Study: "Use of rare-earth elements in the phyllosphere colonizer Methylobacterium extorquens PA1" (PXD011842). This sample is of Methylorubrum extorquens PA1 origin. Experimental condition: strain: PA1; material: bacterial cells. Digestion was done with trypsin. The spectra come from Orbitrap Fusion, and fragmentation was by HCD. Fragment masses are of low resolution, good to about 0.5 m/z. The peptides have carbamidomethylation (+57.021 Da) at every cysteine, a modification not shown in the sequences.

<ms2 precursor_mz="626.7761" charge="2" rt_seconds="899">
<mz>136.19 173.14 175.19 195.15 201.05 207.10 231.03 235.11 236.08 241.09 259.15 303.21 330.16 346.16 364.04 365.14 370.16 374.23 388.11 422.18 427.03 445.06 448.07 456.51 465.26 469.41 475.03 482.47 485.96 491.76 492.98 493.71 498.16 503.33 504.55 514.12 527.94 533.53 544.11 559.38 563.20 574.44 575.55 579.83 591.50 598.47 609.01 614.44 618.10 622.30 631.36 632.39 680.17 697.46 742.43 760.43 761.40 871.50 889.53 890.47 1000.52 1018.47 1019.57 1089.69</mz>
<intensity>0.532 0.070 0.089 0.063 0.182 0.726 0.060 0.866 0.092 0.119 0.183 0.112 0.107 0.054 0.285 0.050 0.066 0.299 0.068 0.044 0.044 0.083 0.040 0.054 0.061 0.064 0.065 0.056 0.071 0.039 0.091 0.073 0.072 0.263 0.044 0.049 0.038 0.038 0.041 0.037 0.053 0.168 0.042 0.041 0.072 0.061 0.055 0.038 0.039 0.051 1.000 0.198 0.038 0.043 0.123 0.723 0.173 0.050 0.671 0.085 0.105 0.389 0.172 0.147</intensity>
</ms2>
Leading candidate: YAEEEGAEAQR 99%
Mods: none
Formula: C51H77N15O22
Calculated mass: 1251.5368 Da
Error: +0.7 ppm
Intensity explained: 66%
Backbone bonds with an ion: 10 of 10
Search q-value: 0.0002
Measured neutral mass: 1251.538 Da
What each peak is:
y1 175.19
y2 303.21
y3 374.23
y4 503.33
y5 574.44
y6 631.36
y7 760.43
y8 889.53
y9 1018.47
y10 1089.69
b2 235.11
b5 622.30
y7-H2O 742.43
y8-H2O 871.50
y9-H2O 1000.52
b3-H2O 346.16
a2 207.10
a4 465.26
y5+i 575.55
y6+i 632.39
y7+i 761.40
y8+i 890.47
y9+i 1019.57